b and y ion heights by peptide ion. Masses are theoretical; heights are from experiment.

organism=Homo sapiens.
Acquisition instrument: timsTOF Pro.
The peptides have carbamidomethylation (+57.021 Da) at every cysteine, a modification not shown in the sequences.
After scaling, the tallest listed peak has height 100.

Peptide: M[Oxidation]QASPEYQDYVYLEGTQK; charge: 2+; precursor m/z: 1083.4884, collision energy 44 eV
276.101;50 b2|347.138;37 b3|376.219;8 y3
433.241;21 y4|434.170;100 b4|531.223;18 b5
562.283;40 y5|660.266;20 b6|675.367;22 y6
823.329;23 b7|838.430;36 y7|937.499;13 y8
951.388;12 b8|1066.415;21 b9|1100.562;21 y9
1215.589;17 y10|1229.478;10 b10|1328.546;9 b11
1343.648;13 y11|1506.711;15 y12

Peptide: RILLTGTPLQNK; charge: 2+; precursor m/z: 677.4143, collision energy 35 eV
261.156;41 y2|383.277;27 b3|389.214;58 y3
496.361;33 b4|502.298;22 y4|597.408;30 b5
599.351;51 y5|654.430;30 b6|700.399;30 y6
755.477;100 b7|757.420;28 y7|852.530;33 b8
965.614;26 b9|971.552;16 y9|1093.673;34 b10
1207.716;31 b11

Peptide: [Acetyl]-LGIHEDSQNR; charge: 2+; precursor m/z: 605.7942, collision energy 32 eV
463.266;68 b4|504.252;100 y4|619.279;92 y5
707.336;10 b6|748.322;74 y6|794.368;27 b7
885.381;41 y7|998.465;64 y8|1055.486;24 y9

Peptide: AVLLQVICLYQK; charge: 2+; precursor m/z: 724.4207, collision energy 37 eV
275.171;55 y2|284.197;54 b3|397.281;43 b4
438.235;65 y3|525.340;31 b5|551.319;23 y4
624.408;60 b6|711.349;83 y5|737.492;70 b7
824.433;100 y6|923.502;44 y7|1051.560;40 y8
1164.645;27 y9|1277.729;40 y10

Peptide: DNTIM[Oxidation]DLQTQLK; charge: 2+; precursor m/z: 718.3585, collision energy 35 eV
230.077;81 b2|331.125;55 b3|388.255;52 y3
489.303;65 y4|617.362;83 y5|706.271;28 b6
730.446;25 y6|819.355;10 b7|845.473;77 y7
947.414;11 b8|992.508;100 y8|1105.592;22 y9

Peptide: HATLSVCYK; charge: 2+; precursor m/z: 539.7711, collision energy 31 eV
209.103;48 b2|310.176;74 y2|423.235;58 b4
470.207;9 y3|510.267;26 b5|569.275;25 y4
609.336;53 b6|656.307;51 y5|769.366;49 b7
769.391;28 y6|870.439;100 y7|932.429;61 b8
941.476;40 y8

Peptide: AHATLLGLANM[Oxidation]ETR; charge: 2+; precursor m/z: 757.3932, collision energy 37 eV
209.103;100 b2|276.167;27 y2|280.140;51 b3
381.188;35 b4|494.272;34 b5|552.245;39 y4
607.356;56 b6|664.378;17 b7|666.288;26 y5
737.325;34 y6|777.462;23 b8|848.499;13 b9
850.409;32 y7|907.430;64 y8|962.542;6 b10
1020.514;20 y9|1109.577;16 b11|1133.598;13 y10
1234.646;19 y11|1305.683;28 y12

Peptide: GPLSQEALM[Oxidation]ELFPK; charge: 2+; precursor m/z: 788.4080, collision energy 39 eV
244.166;47 y2|268.166;18 b3|355.198;76 b4
391.234;75 y3|483.256;38 b5|504.318;15 y4
612.299;45 b6|633.361;45 y5|683.336;39 b7
780.396;100 y6|796.420;29 b8|893.480;28 y7
943.455;40 b9|964.517;34 y8|1072.498;26 b10
1093.560;36 y9|1185.582;34 b11|1221.618;13 y10
1308.650;27 y11|1332.650;6 b12|1421.734;24 y12